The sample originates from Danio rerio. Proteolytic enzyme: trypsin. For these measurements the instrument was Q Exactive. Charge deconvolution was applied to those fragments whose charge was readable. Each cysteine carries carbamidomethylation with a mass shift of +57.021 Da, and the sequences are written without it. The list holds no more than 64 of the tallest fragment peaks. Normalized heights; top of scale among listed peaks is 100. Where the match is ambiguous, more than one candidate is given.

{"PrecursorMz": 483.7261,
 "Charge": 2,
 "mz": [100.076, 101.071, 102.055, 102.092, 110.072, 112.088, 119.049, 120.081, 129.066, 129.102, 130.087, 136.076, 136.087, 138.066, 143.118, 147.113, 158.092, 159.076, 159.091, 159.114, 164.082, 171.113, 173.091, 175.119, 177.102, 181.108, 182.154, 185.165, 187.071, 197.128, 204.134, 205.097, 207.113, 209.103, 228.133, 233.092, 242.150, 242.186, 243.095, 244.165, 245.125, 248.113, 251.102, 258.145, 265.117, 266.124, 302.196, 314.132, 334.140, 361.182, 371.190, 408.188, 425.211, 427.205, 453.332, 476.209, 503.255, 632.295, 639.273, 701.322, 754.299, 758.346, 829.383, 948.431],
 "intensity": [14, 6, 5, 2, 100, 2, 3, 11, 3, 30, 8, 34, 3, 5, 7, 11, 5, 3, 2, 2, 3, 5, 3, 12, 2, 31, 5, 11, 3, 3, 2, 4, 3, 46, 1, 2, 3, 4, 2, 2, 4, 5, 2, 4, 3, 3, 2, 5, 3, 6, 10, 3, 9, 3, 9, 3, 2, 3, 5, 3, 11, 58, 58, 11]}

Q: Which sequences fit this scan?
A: HAGFEYSR (99%)

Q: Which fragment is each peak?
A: {"101.071": "int. AG-CO", "102.055": "imm. E", "110.072": "imm. H", "112.088": "imm. R-NH3", "120.081": "imm. F", "129.066": "int. AG", "136.076": "imm. Y", "158.092": "y1-NH3", "175.119": "y1", "177.102": "int. GF-CO", "181.108": "a2", "205.097": "int. GF", "209.103": "b2", "233.092": "int. YS-H2O", "245.125": "y2-NH3", "248.113": "b3-H2O", "251.102": "int. YS", "266.124": "b3", "334.140": "int. GFE", "408.188": "y3-NH3", "425.211": "y3", "701.322": "y5", "758.346": "y6", "829.383": "y7"}

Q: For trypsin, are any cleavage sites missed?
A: No, none.